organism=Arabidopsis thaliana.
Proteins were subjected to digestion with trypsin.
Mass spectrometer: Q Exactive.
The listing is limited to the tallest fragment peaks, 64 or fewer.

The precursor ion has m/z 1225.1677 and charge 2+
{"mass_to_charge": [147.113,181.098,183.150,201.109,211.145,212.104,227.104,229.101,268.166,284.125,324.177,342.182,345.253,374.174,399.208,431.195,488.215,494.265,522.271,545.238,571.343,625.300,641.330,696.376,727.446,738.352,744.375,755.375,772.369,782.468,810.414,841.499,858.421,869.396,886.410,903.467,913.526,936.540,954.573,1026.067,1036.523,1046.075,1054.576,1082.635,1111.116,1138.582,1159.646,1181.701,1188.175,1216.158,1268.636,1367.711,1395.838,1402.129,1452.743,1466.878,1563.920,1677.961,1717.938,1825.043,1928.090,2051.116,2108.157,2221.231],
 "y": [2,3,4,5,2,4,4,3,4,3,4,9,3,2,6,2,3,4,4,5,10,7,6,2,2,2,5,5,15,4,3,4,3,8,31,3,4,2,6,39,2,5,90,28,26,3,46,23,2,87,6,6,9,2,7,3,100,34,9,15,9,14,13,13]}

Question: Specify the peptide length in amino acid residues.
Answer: 23 residues in total.

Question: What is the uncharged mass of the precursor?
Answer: 2448.321 Da; that is (m/z − 1.00728) times 2.

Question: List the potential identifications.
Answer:
* MPIGPEFNPATIVGALNRPEVVK, 0.99

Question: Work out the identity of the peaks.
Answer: 1563.920 y15, 1054.576 y20^2, 1216.158 p-H2O^2, 1159.646 y22^2, 1026.067 y19^2, 1677.961 y16, 886.410 b8, 1082.635 y10, 1111.116 y21^2, 1181.701 y11, 1825.043 y17, 772.369 b7, 2051.116 y19, 2108.157 y20, 2221.231 y21, 571.343 y5, 342.182 b3, 1395.838 y13, 869.396 b8-NH3, 625.300 b6, 1367.711 b13, 1268.636 b12, 399.208 b4, 954.573 y8, 641.330 internal PIGPEF, 1046.075 y20-NH3^2, 201.109 a2, 744.375 a7, 268.166 internal PIG, 782.468 y15^2, 841.499 y7, 494.265 internal PIGPE, 183.150 internal PI-CO, 324.177 b3-H2O, 227.104 internal PE, 212.104 internal NP, 284.125 internal GPE, 488.215 internal PEFN, 345.253 y3, 1466.878 y14, 858.421 a8, 229.101 b2, 727.446 y6, 431.195 internal GPEF, 374.174 internal PEF, 211.145 internal PI, 147.113 y1

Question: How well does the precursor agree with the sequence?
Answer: The theoretical value, m/z 1225.1672, yields a relative error of +0.4 ppm.

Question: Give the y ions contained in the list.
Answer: y1, y3, y5, y6, y7, y8, y10, y11, y13, y14, y15, y16, y17, y19, y20, y21 and y22.

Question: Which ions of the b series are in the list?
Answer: b2, b3, b4, b6, b7, b8, b12 and b13.

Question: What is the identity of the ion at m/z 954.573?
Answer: The ion at m/z 954.573 is y8, corresponding to the last 8 residues (LNRPEVVK), charge 1+.